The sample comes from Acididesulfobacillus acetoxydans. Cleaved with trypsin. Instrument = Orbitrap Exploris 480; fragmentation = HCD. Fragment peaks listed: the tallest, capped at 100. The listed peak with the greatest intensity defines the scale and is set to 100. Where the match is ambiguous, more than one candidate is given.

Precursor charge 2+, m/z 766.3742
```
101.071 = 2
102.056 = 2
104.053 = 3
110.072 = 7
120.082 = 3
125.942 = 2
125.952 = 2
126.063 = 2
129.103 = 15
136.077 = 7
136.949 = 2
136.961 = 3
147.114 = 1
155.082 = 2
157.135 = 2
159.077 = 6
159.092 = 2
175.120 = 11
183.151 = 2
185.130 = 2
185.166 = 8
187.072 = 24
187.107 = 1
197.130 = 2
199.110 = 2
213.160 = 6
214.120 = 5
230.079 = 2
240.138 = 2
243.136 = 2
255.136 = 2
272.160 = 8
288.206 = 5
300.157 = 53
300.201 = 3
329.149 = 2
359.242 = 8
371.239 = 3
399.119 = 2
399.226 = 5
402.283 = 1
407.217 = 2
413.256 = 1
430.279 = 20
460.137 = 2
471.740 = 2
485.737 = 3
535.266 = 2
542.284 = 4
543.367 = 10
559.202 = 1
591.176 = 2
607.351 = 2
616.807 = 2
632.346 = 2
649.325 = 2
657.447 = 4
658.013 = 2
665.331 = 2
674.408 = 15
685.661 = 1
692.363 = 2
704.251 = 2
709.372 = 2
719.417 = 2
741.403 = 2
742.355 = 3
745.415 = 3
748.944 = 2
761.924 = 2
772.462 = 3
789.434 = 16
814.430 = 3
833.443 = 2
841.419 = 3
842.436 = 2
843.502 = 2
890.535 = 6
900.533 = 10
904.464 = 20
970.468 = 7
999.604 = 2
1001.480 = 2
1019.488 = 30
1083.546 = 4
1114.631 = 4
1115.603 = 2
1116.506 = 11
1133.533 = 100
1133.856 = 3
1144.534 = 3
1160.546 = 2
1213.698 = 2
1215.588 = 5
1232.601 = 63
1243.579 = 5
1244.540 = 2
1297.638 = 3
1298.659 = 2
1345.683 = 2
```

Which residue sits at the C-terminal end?
R (arginine).

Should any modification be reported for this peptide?
None.

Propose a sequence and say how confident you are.
DAIVNDDDMIAALR (probable, 90%)

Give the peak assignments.
y1 at 175.120, y2 at 288.206, y3 at 359.242, y4 at 430.279, y5 at 543.367, y6 at 674.408, y7 at 789.434, y8 at 904.464, y9 at 1019.488, y10 at 1133.533, y11 at 1232.601, y11²⁺ at 616.807, y12 at 1345.683, b2 at 187.072, b3 at 300.157, b4 at 399.226, y4-NH3 at 413.256, y9-H2O at 1001.480, y10-NH3 at 1116.506, a2 at 159.077, a3 at 272.160, int AI-CO at 157.135, int AI at 185.130, int IV-CO at 185.166, int IV at 213.160, int VN at 214.120, int ND at 230.079, int VND at 329.149, int NDDD at 460.137, imm(M) at 104.053